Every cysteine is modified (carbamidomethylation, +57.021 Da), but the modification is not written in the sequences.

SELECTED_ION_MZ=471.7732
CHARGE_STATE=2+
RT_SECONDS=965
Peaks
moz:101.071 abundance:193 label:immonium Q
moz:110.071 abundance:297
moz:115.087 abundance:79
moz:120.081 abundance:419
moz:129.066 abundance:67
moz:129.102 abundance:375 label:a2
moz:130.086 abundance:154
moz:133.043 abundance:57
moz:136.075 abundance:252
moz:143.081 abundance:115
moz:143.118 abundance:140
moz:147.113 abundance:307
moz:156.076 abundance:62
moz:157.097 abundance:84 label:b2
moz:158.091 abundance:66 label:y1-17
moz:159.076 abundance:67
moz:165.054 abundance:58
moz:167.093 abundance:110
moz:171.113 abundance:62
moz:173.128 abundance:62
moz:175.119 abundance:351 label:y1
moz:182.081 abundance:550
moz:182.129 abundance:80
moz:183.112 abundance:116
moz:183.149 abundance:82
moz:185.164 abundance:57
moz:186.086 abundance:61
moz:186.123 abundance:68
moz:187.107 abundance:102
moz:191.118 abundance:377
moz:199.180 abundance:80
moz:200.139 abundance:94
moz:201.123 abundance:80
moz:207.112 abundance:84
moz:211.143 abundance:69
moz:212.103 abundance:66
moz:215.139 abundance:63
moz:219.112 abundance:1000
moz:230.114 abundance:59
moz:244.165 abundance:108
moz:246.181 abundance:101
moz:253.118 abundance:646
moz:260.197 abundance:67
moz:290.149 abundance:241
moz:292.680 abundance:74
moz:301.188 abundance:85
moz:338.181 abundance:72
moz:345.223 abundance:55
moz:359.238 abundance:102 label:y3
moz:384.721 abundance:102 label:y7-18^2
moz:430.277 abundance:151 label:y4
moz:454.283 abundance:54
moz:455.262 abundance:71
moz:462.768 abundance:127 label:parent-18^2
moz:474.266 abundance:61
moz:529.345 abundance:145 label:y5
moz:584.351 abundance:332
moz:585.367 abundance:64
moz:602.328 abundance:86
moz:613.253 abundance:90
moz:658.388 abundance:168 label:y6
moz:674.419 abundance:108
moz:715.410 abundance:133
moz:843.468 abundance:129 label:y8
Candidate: VGQEVAALR 99%
Mods: none
Calculated monoisotopic mass: 941.5294 Da
Precursor mass error: +2.6 ppm
Cleavages seen: 7 of 8
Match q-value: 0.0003
Measured neutral mass: 941.532 Da

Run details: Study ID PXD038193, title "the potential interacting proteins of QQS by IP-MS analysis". Sample from Arabidopsis thaliana. Sample details: material: anthers; time: flower stage 12-15; genotype: QQS overexpression (35S:QQS-GFP); extract: anti-GFP immunoprecipitation. Proteins were proteolysed with trypsin. Precursors were fragmented using HCD; instrument: LTQ.